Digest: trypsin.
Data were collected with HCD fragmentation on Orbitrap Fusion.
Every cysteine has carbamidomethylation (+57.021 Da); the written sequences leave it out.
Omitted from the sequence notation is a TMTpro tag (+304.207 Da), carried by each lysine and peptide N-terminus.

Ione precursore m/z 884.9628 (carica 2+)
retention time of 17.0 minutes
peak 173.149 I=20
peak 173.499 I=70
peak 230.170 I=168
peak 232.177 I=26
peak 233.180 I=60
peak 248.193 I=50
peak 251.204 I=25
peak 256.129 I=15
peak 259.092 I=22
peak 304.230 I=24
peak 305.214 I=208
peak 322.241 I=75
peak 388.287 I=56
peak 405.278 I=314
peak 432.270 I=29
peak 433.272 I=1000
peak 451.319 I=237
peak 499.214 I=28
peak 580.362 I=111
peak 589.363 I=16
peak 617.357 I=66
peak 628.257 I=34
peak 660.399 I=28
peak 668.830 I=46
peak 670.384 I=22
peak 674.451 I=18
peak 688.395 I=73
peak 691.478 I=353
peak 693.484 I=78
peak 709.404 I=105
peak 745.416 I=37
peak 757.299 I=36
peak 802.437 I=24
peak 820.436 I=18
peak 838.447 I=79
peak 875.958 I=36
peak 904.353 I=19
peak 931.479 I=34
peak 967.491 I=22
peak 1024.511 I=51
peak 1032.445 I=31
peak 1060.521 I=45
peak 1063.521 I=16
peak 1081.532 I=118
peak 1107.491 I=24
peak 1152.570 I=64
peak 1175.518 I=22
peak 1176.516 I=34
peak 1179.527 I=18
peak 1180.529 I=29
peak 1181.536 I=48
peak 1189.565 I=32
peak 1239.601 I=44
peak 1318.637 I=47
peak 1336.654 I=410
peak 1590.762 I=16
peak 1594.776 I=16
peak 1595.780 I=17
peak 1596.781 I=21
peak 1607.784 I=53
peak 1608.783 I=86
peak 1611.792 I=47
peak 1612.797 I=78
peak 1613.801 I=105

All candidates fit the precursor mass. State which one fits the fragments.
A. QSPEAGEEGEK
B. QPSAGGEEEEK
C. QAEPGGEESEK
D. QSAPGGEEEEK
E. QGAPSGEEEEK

Best fit: B
b and y ions with a match: 8 for A, 19 for B, 6 for C, 16 for D and 14 for E.

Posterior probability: 0.99
Annotation:
451.319 → y1
580.362 → y2
709.404 → y3
838.447 → y4
967.491 → y5
1024.511 → y6
1081.532 → y7
1152.570 → y8
1239.601 → y9
1336.654 → y10
668.830 → y10++
433.272 → b1
617.357 → b3
688.395 → b4
745.416 → b5
802.437 → b6
931.479 → b7
1060.521 → b8
1189.565 → b9
820.436 → y4-H2O
1063.521 → y7-H2O
1318.637 → y10-H2O
670.384 → b4-H2O
405.278 → a1
589.363 → a3
660.399 → a4
875.958 → precursor-H2O++
256.129 → internal PSA
259.092 → internal EE
499.214 → internal PSAGGE
305.214 → cleaved tag